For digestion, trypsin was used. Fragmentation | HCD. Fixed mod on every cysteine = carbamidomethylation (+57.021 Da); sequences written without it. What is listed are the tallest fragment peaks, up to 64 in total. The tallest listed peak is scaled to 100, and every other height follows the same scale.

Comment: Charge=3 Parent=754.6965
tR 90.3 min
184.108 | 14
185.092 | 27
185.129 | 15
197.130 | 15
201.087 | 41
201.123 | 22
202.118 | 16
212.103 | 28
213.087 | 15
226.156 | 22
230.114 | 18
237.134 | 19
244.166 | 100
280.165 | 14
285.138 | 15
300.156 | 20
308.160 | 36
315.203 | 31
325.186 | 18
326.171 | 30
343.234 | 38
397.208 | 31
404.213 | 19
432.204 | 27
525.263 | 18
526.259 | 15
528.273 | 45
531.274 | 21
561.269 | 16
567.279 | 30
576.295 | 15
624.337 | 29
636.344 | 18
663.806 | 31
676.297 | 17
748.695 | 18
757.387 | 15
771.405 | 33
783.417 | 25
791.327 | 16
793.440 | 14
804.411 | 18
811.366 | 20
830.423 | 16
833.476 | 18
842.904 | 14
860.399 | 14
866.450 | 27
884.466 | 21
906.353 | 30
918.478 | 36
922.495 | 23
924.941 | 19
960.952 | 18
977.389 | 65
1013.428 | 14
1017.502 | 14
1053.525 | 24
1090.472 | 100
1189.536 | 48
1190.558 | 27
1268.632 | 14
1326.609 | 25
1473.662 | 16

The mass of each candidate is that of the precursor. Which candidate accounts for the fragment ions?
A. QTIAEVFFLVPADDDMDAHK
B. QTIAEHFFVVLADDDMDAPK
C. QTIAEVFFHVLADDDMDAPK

Result: C, QTIAEVFFHVLADDDMDAPK.

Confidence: confident, 99%
Assigned peaks: 185.129 = int IA, 201.087 = int AE, 202.118 = a2, 212.103 = b2-H2O, 213.087 = b2-NH3, 226.156 = y2-H2O, 230.114 = b2, 237.134 = int HV, 244.166 = y2, 285.138 = int FH, 300.156 = int AEV, 315.203 = y3, 325.186 = b3-H2O, 326.171 = b3-NH3, 397.208 = b4-NH3, 432.204 = int FFH, 525.263 = b5-H2O, 526.259 = b5-NH3, 528.273 = b9-H2O++, 531.274 = int VFFH, 561.269 = y5, 624.337 = b6-H2O, 663.806 = y12++, 676.297 = y6, 748.695 = prec-H2O+++, 771.405 = b7-H2O, 791.327 = y7, 842.904 = b15-NH3++, 860.399 = y15++, 906.353 = y8, 918.478 = b8-H2O, 924.941 = y16++, 977.389 = y9, 1090.472 = y10, 1189.536 = y11, 1326.609 = y12, 1473.662 = y13